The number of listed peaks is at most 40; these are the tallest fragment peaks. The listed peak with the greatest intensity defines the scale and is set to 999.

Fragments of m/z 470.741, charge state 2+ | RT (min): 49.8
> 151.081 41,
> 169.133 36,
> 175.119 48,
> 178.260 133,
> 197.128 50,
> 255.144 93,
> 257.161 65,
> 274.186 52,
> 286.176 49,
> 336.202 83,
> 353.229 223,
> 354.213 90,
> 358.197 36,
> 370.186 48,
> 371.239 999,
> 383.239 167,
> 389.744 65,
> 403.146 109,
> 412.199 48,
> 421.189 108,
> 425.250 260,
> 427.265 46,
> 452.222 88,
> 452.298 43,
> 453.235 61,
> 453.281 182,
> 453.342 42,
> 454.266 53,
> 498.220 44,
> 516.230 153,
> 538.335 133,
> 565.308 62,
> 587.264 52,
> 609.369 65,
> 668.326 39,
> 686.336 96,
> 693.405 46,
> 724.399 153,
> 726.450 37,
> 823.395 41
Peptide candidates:
- DTDAIAVHV (0.99)
PTMs: none; Share of listed intensity explained: 34%; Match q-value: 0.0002; Order not fixed by the main ion series: D1-T2
Ions assigned: y2 at 255.144 | y3 at 354.213 | y4 at 425.250 | y5 at 538.335 | y6 at 609.369 | y7 at 724.399 | b4 at 403.146 | b5 at 516.230 | b6 at 587.264 | b7 at 686.336 | b8 at 823.395 | b8(2+) at 412.199 | y3-H2O at 336.202 | b5-H2O at 498.220 | b7-H2O at 668.326

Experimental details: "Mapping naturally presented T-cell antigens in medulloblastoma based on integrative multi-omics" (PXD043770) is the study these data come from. Biological source: Homo sapiens. Sample details: material: brain tumor tissue; clinical group: medulloblastoma; extract: HLA class I immunoprecipitation (W6/32). Digestion: none; peptides measured without protease treatment. Measured on Orbitrap Fusion Lumos (CID).